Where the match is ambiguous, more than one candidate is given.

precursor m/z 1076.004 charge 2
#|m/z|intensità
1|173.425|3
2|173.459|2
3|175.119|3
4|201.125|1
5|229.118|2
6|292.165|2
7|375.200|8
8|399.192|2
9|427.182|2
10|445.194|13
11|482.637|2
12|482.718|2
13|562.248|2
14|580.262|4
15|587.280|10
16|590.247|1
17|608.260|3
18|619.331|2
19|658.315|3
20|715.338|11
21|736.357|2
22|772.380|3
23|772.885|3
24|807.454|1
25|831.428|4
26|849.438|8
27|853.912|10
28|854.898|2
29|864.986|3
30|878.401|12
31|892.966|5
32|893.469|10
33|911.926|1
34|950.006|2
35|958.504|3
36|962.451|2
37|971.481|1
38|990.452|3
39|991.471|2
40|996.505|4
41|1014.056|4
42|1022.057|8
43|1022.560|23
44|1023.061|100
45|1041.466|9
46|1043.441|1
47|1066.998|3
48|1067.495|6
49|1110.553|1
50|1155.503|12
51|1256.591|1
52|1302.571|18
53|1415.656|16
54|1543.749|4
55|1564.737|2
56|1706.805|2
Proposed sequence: no reliable match
Observed mass: 2149.993 Da

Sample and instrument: Experimental condition: material: cell lysate; treatment: vehicle (DMSO); time: 4 h. Proteolysis was carried out with trypsin. Source instrument: Orbitrap Fusion.